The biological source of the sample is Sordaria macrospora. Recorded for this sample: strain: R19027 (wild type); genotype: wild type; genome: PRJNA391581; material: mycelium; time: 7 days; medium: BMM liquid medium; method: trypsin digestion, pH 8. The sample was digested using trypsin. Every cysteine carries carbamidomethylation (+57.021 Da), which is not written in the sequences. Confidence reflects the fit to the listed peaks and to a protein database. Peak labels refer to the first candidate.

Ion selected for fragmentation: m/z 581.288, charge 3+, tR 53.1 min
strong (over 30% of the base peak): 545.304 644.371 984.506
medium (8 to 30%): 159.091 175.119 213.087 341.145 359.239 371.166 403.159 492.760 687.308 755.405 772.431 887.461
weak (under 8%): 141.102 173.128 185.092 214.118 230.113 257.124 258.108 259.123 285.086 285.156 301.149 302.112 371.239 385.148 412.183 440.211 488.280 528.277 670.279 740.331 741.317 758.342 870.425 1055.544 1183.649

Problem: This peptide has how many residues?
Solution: Peptide length = 16 residues.

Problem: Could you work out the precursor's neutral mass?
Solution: 1740.842 Da, from (m/z − 1.00728) × 3.

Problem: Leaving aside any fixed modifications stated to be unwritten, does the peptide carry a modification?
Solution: Negative.

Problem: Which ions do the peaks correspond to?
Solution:
* 175.119 = y1
* 359.239 = y3
* 488.280 = y4
* 545.304 = y5
* 644.371 = y6
* 772.431 = y7
* 887.461 = y8
* 984.506 = y9
* 492.760 = y9^2
* 1055.544 = y10
* 528.277 = y10^2
* 302.112 = b2
* 403.159 = b3
* 687.308 = b6
* 758.342 = b7
* 755.405 = y7-17
* 870.425 = y8-17
* 385.148 = b3-18
* 670.279 = b6-17
* 740.331 = b7-18
* 741.317 = b7-17
* 185.092 = internal PD-28
* 213.087 = internal PD
* 257.124 = internal GQA
* 258.108 = internal GEA
* 285.156 = internal VGQ
* 341.145 = internal PDQ
* 412.183 = internal QAPD
* 440.211 = internal PDQV
* 159.091 = immonium W

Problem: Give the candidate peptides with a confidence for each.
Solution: WDTVGQAPDQVGEALR - 99%

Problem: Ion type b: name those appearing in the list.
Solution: b2, b3, b6 and b7.